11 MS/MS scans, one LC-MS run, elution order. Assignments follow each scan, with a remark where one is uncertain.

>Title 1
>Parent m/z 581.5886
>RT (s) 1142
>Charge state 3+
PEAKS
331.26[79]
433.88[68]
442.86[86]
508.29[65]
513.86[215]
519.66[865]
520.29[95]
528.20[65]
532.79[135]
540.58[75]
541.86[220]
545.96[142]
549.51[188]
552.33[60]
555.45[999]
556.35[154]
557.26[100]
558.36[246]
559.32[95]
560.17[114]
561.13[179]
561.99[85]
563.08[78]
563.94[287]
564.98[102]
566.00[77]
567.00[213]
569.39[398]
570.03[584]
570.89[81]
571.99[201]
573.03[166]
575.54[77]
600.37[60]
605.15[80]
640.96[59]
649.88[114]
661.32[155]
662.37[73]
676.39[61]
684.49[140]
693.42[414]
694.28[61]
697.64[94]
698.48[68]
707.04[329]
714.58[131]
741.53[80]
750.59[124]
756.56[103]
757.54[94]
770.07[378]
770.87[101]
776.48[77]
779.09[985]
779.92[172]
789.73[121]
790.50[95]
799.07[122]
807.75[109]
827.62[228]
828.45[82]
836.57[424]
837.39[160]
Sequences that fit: {"ADGNSVTQGVDTTQPSK plus a calcium ion in place of two protons (+37.947 Da), site not determined": "probable"}
Assignments: 541.86 = b(11)²⁺ | 560.17 = y(5) | 600.37 = y(11)²⁺ | 649.88 = y(12)²⁺ | 661.32 = y(6) | 662.37 = y(6)+i | 693.42 = y(13)²⁺ | 707.04 = b(14)²⁺ | 750.59 = y(14)²⁺ | 779.09 = y(15)²⁺ | 799.07 = b(16)²⁺ | 836.57 = y(16)²⁺

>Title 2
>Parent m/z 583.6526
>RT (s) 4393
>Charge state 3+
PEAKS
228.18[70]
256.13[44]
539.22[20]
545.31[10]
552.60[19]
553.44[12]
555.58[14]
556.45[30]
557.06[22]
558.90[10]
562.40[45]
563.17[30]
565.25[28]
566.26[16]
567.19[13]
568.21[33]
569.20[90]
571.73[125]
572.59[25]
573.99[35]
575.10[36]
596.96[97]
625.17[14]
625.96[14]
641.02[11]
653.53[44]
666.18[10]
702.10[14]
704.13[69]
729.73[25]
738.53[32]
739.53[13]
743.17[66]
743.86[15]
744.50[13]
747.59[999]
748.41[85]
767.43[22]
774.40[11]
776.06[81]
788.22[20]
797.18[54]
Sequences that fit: {"VVKAASGALRNLAVDAR with a calcium ion in place of two protons (+37.947 Da); the site is not settled": "uncertain"}
Assignments: 228.18 = y(2)-H2O | 556.45 = b(6) | 569.20 = y(5) | 596.96 = y(11)²⁺ | 776.06 = y(15)²⁺

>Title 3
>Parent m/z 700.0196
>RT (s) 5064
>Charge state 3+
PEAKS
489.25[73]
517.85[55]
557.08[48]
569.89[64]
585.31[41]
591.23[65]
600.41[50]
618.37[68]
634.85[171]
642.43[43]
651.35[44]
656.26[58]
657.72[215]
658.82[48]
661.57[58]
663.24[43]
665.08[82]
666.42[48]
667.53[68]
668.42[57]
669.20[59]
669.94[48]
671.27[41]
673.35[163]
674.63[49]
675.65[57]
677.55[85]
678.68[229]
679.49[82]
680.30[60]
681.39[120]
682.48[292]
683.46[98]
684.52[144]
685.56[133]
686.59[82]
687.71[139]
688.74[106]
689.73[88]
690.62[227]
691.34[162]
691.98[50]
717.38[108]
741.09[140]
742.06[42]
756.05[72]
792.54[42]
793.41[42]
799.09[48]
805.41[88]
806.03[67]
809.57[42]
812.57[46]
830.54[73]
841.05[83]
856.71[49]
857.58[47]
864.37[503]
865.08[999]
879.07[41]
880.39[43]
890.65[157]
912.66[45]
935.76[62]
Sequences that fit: {"(+57.02)-ALHEQEIDFQLVEAVDGK": "outside chance", "ALH(+57.02)EQEIDFQLVEAVDGK": "outside chance"}
Localization is not certain.
Assignments for the first candidate: 489.25 = y(5) | 634.85 = b(10)²⁺ | 682.48 = b(11)-H2O²⁺ | 691.34 = b(11)²⁺ | 717.38 = y(7) | 741.09 = b(12)²⁺ | 805.41 = b(13)²⁺ | 830.54 = y(8) | 841.05 = b(14)²⁺ | 890.65 = b(15)²⁺

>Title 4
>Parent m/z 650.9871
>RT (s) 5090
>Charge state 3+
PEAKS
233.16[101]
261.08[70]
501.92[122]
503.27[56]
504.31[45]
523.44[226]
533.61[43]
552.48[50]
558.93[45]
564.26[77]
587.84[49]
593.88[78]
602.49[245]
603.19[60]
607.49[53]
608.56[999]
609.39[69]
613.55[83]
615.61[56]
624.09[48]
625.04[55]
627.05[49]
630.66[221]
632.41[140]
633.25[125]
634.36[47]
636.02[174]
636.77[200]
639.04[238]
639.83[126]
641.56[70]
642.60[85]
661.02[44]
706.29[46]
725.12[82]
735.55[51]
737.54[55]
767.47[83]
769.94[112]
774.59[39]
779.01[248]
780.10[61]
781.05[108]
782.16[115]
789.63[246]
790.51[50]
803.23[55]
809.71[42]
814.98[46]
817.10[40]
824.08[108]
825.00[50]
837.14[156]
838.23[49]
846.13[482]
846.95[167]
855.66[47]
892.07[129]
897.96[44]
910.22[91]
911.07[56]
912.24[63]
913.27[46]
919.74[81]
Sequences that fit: {"LYC(+57.02)KGADNVIFERLSK, carrying a calcium ion in place of two protons (+37.947 Da) at an undetermined site": "favoured"}
Assignments: 503.27 = y(4) | 725.12 = b(12)²⁺ | 779.01 = y(6) | 780.10 = y(6)+i | 846.13 = b(7) | 846.95 = b(7)+i | 892.07 = y(7) | 910.22 = y(15)-H2O²⁺ | 919.74 = y(15)²⁺

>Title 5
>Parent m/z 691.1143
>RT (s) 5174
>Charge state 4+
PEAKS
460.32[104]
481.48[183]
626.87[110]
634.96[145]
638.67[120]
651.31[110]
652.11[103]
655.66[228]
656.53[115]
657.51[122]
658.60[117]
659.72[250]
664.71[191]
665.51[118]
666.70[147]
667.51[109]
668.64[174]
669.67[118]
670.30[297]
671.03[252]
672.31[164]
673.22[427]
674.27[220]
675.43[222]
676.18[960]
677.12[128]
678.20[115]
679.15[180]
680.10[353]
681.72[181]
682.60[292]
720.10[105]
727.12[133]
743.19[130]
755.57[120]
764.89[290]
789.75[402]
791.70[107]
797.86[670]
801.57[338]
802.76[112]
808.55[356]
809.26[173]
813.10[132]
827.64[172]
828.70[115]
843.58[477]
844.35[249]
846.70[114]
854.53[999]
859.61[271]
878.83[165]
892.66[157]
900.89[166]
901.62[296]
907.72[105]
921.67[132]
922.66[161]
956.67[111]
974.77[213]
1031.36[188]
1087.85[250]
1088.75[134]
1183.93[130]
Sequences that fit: unassigned

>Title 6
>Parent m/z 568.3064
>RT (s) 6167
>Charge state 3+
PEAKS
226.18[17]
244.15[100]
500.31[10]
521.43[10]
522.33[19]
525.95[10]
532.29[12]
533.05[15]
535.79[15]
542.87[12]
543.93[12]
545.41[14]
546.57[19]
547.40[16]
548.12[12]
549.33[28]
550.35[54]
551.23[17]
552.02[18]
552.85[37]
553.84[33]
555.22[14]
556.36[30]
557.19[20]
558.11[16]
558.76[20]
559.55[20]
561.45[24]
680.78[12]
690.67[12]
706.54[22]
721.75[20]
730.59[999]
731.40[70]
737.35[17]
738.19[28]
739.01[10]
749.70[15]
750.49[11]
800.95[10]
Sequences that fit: no reliable match

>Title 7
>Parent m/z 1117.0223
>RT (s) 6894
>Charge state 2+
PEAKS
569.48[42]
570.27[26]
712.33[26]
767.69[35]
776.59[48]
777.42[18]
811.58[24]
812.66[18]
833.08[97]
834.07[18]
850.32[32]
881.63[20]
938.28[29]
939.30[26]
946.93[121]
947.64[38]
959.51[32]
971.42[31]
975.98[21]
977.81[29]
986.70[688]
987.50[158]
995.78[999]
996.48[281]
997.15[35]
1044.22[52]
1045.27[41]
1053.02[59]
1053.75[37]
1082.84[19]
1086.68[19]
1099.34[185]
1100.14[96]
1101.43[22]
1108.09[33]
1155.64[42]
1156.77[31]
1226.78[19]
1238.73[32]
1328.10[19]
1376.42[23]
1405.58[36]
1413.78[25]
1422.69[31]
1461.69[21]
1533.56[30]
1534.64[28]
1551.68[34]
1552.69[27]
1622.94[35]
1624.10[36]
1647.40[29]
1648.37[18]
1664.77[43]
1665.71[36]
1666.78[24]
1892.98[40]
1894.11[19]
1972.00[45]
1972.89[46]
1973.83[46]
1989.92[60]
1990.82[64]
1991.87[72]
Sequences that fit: {"EYFGQFGEIEAIELPIDPK with a calcium ion in place of two protons (+37.947 Da); the site is not settled": "uncertain"}
Assignments: 569.48 = y(5) | 977.81 = y(9)-H2O | 995.78 = y(9) | 996.48 = b(8) | 1108.09 = precursor-H2O²⁺ | 1238.73 = b(10) | 1405.58 = b(12)-NH3 | 1422.69 = b(12) | 1461.69 = y(13) | 1551.68 = b(13) | 1552.69 = b(13)+i | 1664.77 = b(14) | 1665.71 = b(14)+i | 1972.00 = b(17)-H2O | 1989.92 = b(17) | 1990.82 = b(17)+i

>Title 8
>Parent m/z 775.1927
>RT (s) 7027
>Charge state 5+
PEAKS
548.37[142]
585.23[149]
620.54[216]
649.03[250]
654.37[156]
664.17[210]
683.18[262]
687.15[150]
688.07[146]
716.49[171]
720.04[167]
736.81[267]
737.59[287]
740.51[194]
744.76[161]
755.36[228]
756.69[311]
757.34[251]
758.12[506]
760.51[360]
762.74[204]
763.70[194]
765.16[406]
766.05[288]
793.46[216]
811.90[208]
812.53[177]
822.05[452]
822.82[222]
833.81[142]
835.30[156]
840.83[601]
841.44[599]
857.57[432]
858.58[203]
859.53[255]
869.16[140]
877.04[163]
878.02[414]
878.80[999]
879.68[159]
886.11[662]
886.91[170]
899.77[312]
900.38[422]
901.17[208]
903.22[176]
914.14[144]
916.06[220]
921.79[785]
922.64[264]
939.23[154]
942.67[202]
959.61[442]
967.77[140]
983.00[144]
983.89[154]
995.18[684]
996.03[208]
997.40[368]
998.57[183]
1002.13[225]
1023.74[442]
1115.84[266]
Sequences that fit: not identified

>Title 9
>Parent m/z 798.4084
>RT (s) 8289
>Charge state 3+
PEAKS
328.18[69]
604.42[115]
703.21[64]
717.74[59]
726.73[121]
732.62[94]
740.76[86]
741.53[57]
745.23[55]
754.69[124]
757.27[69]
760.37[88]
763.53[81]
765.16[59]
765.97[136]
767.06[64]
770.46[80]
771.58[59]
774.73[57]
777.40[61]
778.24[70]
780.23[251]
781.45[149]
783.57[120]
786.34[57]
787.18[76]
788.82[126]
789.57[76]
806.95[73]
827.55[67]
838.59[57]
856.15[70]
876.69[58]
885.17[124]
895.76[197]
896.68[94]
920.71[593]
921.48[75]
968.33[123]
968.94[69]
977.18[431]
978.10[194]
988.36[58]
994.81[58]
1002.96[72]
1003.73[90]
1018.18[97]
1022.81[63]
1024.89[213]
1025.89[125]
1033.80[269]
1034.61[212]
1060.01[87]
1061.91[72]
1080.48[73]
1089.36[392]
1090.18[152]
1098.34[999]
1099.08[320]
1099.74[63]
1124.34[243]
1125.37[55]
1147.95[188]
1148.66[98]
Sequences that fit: {"VVELLADIVQNISLEDSQIEK and a calcium ion in place of two protons (+37.947 Da), position not fixed by the fragments": "probable"}
Protein: Cytochrome b-c1 complex subunit 1, mitochondrial (Uqcrc1, Q68FY0)
Taxon: Rattus norvegicus
Assignments: 328.18 = b(3) | 604.42 = y(5) | 754.69 = b(14)²⁺ | 827.55 = y(14)²⁺ | 885.17 = y(15)²⁺ | 895.76 = b(16)²⁺ | 920.71 = y(16)²⁺ | 977.18 = y(17)²⁺ | 1002.96 = b(18)²⁺ | 1033.80 = y(18)²⁺ | 1060.01 = b(19)²⁺ | 1080.48 = b(10) | 1098.34 = y(19)²⁺ | 1124.34 = b(20)²⁺ | 1147.95 = y(20)²⁺

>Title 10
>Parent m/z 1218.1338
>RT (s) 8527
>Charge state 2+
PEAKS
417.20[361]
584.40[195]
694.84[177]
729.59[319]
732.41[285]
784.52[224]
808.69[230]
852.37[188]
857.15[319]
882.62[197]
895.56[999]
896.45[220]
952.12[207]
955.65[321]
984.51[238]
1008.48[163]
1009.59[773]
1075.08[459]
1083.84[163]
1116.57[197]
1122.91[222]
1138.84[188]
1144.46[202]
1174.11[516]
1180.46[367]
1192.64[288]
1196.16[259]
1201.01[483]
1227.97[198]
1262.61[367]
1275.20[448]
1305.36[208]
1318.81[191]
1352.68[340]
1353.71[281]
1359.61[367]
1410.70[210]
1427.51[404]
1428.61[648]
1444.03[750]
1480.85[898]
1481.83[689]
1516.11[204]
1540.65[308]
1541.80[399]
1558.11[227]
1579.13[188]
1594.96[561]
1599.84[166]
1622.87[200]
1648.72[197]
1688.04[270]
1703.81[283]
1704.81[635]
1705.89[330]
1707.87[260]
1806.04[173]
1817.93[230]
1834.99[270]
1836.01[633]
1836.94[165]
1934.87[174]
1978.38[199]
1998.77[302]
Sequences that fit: {"(+57.02)-LSEDVGALIQC(+57.02)ALLYTTIGGQR": "outside chance"}
Assignments: 417.20 = y(4) | 729.59 = b(7) | 732.41 = y(7) | 895.56 = y(8) | 896.45 = y(8)+i | 955.65 = b(9) | 1008.48 = y(9) | 1083.84 = b(10) | 1192.64 = y(11) | 1352.68 = y(12) | 1353.71 = y(12)+i | 1410.70 = b(13)-NH3 | 1427.51 = b(13) | 1480.85 = y(13) | 1481.83 = y(13)+i | 1540.65 = b(14) | 1703.81 = b(15) | 1817.93 = y(17)-NH3 | 1834.99 = y(17)

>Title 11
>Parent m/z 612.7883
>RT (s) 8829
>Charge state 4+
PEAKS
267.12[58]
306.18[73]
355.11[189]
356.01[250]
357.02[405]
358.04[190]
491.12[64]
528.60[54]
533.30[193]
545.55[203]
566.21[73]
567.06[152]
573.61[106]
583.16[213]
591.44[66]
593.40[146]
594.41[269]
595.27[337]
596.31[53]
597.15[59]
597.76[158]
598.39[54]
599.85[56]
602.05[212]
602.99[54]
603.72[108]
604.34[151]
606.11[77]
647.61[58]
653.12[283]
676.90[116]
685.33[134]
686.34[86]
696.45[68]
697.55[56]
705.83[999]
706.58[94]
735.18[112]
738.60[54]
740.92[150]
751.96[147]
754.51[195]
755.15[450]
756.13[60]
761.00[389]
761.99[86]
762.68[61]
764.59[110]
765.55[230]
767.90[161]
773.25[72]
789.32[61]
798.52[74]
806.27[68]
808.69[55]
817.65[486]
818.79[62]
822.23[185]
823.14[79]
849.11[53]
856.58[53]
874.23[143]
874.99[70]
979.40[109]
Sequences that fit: {"WFSAPLLLEASEFLAEDSQEK and a calcium ion in place of two protons (+37.947 Da), position not fixed by the fragments": "probable"}
Assignments: 306.18 = a(2) | 491.12 = y(4) | 735.18 = y(6) | 751.96 = y(13)-H2O²⁺ | 761.00 = y(13)²⁺ | 765.55 = b(13)²⁺ | 789.32 = y(7)-NH3 | 806.27 = y(7) | 817.65 = y(14)²⁺ | 822.23 = b(14)²⁺ | 874.23 = y(15)²⁺ | 979.40 = b(17)²⁺ or y(17)²⁺

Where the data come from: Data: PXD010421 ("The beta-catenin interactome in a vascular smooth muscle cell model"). The sample is from Rattus norvegicus. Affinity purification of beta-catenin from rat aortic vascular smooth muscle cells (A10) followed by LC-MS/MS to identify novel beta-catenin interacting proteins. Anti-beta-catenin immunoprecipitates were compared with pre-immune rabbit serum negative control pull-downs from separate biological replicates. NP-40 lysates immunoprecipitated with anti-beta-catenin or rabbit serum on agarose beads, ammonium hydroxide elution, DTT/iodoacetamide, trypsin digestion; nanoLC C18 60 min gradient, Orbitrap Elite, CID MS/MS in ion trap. Recorded for this sample: strain: A10 (ATCC CRL-1476); material: aortic vascular smooth muscle cells; medium: high glucose DMEM with 10% fetal bovine serum; treatment: rabbit serum control pull-down; extract: immunoprecipitate eluate. Digestion was done with trypsin. How were the spectra acquired? On LTQ Orbitrap Elite, using CID. Fragment m/z values are accurate only to about 0.5.